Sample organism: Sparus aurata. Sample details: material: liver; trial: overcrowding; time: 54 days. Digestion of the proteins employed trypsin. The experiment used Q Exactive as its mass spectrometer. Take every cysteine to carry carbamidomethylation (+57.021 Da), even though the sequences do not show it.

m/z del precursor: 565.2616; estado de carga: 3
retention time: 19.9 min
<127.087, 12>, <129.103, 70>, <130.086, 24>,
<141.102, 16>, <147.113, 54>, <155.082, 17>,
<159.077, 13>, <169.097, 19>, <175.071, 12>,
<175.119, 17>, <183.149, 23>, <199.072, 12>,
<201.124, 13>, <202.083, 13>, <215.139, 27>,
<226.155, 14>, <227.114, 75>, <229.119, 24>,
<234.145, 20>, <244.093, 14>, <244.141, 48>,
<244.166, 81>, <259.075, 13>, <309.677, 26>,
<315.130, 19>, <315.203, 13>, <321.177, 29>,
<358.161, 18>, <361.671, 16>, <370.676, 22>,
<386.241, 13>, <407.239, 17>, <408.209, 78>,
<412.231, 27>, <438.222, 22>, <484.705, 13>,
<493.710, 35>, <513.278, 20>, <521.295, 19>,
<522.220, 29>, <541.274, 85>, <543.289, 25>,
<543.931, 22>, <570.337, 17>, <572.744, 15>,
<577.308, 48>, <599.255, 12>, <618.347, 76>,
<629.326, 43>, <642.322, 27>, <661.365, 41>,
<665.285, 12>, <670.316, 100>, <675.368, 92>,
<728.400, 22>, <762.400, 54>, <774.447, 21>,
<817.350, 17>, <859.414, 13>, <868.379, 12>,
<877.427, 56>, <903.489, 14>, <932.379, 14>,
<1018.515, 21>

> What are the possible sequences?
SRPAEEM(+15.99)DSGPISSSK
Chance of being right: 0.99
Not ruled out: nothing close

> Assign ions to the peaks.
{"internal GP-CO": 127.087, "y1-H2O": 129.103, "y1-NH3": 130.086, "internal PA-CO": 141.102, "y1": 147.113, "internal GP": 155.082, "internal PA": 169.097, "internal SS": 175.071, "internal IS": 201.124, "b2-NH3": 227.114, "y2": 234.145, "b2": 244.141, "y6++": 309.677, "y3": 321.177, "y4": 408.209, "b4": 412.231, "a5": 513.278, "y5": 521.295, "b5": 541.274, "prec-CH4SO+++": 543.931, "y6": 618.347, "a6": 642.322, "b6": 670.316, "y7": 675.368, "y8": 762.400, "b7": 817.350, "y9-H2O": 859.414, "b8-CH4SO": 868.379, "y9": 877.427, "b8": 932.379}
Further peaks fit a co-eluting peptide: GRSHTGGSMDGTANSNVDQAAPK (4+, m/z 565.26): y2 244.166, y3 315.203, y4 386.241, b4 438.222, y6 629.326, y7 728.400